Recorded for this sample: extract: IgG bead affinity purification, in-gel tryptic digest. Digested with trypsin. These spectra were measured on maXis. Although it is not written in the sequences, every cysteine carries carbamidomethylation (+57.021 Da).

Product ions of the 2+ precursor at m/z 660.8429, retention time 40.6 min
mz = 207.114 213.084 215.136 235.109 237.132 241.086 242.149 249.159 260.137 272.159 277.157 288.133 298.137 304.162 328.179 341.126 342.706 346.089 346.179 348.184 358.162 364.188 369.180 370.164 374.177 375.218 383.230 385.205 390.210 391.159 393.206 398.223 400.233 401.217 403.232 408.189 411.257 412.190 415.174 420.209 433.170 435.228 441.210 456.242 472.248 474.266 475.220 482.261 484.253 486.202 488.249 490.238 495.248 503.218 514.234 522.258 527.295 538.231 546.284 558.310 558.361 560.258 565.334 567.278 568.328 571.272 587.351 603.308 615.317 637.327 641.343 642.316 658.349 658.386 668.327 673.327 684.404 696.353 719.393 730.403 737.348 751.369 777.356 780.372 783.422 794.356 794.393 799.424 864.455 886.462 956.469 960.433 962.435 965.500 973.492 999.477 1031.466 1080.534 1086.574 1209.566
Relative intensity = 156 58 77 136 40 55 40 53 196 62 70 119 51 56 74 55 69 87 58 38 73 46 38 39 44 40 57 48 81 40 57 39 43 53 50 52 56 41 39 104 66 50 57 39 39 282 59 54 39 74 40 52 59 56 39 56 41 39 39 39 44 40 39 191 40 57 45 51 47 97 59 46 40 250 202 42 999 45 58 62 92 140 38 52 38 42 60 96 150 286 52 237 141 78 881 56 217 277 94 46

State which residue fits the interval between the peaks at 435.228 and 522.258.
Peak-to-peak difference 87.030; matches serine (S), residue mass 87.032.

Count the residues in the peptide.
It has 12 residues.

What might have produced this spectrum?
  AYISSDPLAVER, very strong, 99%

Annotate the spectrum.
207.114 (a2+) | 235.109 (b2+) | 304.162 (y2+) | 342.706 (y6++) | 346.179 (int(YIS-H2O)) | 364.188 (int(YIS)) | 403.232 (y3+) | 435.228 (b4+) | 474.266 (y4+) | 522.258 (b5+) | 587.351 (y5+) | 684.404 (y6+) | 799.424 (y7+) | 886.462 (y8+) | 956.469 (y9-NH3+) | 973.492 (y9+) | 1086.574 (y10+)
Another precursor seems to contribute: TWAYETFGSEK, 2+, precursor 659.80. Ions: 288.133 (b2+) | 420.209 (y4+) | 567.278 (y5+) | 668.327 (y6+) | 960.433 (y8+) | 1031.466 (y9+)